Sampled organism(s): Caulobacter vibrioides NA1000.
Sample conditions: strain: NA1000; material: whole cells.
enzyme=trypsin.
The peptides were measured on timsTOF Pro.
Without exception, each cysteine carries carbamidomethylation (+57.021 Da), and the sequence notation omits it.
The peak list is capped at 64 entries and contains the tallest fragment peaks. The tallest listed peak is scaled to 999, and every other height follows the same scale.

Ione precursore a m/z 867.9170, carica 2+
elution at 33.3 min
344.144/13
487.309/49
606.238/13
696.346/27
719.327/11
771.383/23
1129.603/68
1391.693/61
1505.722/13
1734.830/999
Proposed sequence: VEDFDIEVGEDGVRR
How sure: good
PTMs: none; Chemical formula: C73H115N21O28; Intensity explained: 99%; Cleavages seen: 4 of 14; Protein match: FAD-dependent dehydrogenase (CCNA_01490, A0A0H3C7H0); Location: 233-247; Species: Caulobacter vibrioides; Order not fixed by the main ion series: V1-D3, F4-D5, E7-D11, G12-R15
Explained peaks: 1734.830 [precursor+] | 1129.603 [y10+] | 1391.693 [y12+] | 487.309 [y4+] | 696.346 [y12++] | 771.383 [y7-NH3+] | 606.238 [b5+] | 344.144 [b3+] | 719.327 [b6+]